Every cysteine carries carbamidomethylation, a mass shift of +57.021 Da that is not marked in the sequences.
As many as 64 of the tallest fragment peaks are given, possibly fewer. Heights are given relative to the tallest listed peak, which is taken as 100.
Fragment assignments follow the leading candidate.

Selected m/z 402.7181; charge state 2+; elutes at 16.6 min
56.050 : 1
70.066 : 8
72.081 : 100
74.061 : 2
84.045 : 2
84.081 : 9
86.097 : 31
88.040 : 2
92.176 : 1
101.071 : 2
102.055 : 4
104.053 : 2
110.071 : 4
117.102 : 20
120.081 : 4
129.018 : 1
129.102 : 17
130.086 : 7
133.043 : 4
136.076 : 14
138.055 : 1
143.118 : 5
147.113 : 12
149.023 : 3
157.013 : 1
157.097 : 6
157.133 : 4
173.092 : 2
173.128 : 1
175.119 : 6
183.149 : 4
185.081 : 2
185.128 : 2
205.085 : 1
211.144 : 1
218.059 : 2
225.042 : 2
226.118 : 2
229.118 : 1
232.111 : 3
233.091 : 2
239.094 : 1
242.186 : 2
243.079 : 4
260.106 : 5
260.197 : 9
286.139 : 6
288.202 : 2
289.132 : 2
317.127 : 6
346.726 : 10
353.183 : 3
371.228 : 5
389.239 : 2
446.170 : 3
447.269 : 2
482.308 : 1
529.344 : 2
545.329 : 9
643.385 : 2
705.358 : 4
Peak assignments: y1 147.113, y2 260.197, y3 389.239, y5 545.329, y6 705.358, y6++ 353.183, b2 260.106, b3 317.127, y1-H2O 129.102, y1-NH3 130.086, y2-H2O 242.186, y3-H2O 371.228, a2 232.111, a3 289.132, internal GV 157.097, internal CG 218.059, internal VE 229.118, internal GVE 286.139, internal CGVE 446.170, imm. V 72.081, imm. E-H2O 84.045, imm. K-NH3 84.081, imm. L/I 86.097, imm. E 102.055, imm. C(cam) 133.043
Peptide candidates:
* VCGVELK (99%)
Theoretical neutral mass: 803.4211 Da; Mass error: +0.6 ppm; Explained intensity: 67%; Bond coverage: 6 of 6; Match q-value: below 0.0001; Source protein: DUF3010 domain-containing protein (VSAL_II0589, B6ERL0); Taxon: Aliivibrio salmonicida; Precursor neutral mass: 803.422 Da; Residues whose order the peaks leave open: none

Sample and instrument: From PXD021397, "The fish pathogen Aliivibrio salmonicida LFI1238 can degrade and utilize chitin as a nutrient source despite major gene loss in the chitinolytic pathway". Sample: Aliivibrio salmonicida LFI1238. Recorded for this sample: strain: LFI1238; medium: minimal medium with 1% beta-chitin as sole carbon source; time: mid-exponential phase. Proteins were digested with trypsin. Instrument: Q Exactive; fragmentation: HCD.